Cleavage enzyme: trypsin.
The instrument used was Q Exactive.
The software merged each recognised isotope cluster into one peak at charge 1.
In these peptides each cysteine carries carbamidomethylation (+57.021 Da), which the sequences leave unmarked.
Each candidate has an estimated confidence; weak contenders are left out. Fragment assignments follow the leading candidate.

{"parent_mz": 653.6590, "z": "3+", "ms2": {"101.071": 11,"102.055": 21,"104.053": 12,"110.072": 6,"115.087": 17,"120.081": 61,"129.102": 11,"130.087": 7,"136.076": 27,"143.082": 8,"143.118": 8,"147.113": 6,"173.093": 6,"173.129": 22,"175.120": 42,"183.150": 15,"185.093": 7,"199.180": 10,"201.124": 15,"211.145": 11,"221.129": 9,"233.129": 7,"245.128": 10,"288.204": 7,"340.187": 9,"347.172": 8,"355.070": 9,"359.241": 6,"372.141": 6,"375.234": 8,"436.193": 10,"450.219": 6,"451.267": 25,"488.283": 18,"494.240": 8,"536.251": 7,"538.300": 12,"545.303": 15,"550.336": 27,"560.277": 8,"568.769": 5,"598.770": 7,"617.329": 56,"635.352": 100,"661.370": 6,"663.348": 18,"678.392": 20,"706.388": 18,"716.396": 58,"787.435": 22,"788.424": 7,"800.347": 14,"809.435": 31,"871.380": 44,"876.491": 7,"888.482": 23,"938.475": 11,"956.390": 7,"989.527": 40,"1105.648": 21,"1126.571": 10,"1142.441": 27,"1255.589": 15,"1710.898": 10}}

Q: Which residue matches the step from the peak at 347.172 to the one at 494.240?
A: The peaks are 147.068 apart, matching phenylalanine (F) with residue mass 147.068.

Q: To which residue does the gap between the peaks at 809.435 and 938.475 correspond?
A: gap=129.040; residue=glutamate (E); residue mass=129.043

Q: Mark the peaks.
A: 175.120 y(1), 288.204 y(2), 451.267 y(3), 550.336 y(4), 678.392 y(5), 809.435 y(6), 938.475 y(7), 1255.589 y(10), 143.082 b(2), 347.172 b(4), 494.240 b(5), 661.370 y(5)-NH3, 115.087 a(2), 340.187 PLE internal, 101.071 imm. Q, 102.055 imm. E, 104.053 imm. M, 120.081 imm. F, 136.076 imm. Y

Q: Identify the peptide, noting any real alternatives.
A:
1. AAFGFPLESTEMQVYLR | almost certain, 99%

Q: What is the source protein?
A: Phosphatidylinositol 4-phosphate 5-kinase (Tb07.21H15.560, Q57XR1), residues 111 to 127.

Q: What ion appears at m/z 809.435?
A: The ion y(6) gives the peak at m/z 809.435; it corresponds to the last 6 residues (MQVYLR), charge 1+.

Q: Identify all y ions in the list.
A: y1, y2, y3, y4, y5, y6, y7 and y10.